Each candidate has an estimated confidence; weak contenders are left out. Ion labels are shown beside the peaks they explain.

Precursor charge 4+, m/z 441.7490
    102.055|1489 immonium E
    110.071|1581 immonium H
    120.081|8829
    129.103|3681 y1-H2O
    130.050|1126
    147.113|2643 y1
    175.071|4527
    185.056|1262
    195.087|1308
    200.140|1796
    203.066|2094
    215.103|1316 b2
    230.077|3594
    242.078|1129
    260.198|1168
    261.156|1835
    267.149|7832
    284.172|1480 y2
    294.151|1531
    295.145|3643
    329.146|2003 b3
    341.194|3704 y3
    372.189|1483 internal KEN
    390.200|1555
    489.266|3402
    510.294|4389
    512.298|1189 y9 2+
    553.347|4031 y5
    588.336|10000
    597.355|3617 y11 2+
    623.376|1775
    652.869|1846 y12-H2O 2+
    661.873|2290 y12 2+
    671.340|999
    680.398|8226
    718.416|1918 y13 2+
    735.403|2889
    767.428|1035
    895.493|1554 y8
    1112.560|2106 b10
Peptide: VDNLEGLKENVIVGHK
ID confidence: very strong, 99%
Modifications: none
Elemental formula: C77H130N22O25
Share of listed intensity explained: 33%
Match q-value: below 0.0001
Protein match: DNA-directed RNA polymerase subunit beta' (rpoC, F0RA29)
Position in protein: 1384-1399
Species: Cellulophaga lytica
Neutral mass: 1762.967 Da

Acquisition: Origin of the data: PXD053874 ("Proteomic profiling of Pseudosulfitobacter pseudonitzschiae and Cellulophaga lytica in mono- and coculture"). The study covers Cellulophaga lytica and Pseudosulfitobacter pseudonitzschiae. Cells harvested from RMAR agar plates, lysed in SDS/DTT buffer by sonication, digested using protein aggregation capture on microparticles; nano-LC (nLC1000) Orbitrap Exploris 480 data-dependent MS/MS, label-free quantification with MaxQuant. Sample details: material: cells from agar colonies; medium: RMAR agar (1.2% agar). The digest was prepared with trypsin. Note that the data were acquired on Orbitrap Exploris 480 with HCD fragmentation.